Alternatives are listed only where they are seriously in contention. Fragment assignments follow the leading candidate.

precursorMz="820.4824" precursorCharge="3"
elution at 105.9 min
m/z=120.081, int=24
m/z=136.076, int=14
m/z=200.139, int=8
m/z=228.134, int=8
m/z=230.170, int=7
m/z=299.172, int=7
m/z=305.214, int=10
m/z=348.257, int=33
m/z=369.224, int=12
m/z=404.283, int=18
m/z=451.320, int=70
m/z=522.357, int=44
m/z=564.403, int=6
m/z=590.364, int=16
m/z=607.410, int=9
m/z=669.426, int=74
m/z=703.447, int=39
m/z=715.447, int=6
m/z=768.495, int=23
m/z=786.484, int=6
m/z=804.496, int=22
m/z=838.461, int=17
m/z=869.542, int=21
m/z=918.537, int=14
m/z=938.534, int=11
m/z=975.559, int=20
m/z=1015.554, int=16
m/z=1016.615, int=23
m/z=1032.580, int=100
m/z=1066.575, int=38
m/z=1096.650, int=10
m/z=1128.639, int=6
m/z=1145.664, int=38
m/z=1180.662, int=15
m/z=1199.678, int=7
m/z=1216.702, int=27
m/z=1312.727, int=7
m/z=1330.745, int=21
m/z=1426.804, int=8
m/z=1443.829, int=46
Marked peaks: 451.320 [y1], 522.357 [y2], 669.426 [y3], 768.495 [y4], 869.542 [y5], 1016.615 [y6], 404.283 [b1], 590.364 [b2], 703.447 [b3], 804.496 [b4], 918.537 [b5], 975.559 [b6], 1032.580 [b7], 1145.664 [b8], 1216.702 [b9], 1330.745 [b10], 1443.829 [b11], 786.484 [b4-H2O], 1015.554 [b7-NH3], 1128.639 [b8-NH3], 1199.678 [b9-NH3], 1312.727 [b10-H2O], 1426.804 [b11-NH3], 200.139 [internal NI-CO], 228.134 [internal NI], 299.172 [internal LAN], 120.081 [immonium F], 305.214 [cleaved tag]
Putative peptide: [TMTpro]-VWITNGGLANIFTVFAK[TMTpro] 0.99
Mods: a TMTpro tag on the N-terminus and a TMTpro tag on K17; Calculated monoisotopic mass: 2458.4233 Da; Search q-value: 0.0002; Species: Rattus norvegicus; Neutral mass: 2458.425 Da; Stretches of unproven order: none

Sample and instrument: The sample was obtained from Rattus norvegicus. Recorded for this sample: material: hippocampus; time: aged (70 weeks old at start); tmt mix: ethanol gavage and water gavage rats; fraction: 12. For digestion, trypsin was used. What were the spectra measured on? Q Exactive HF.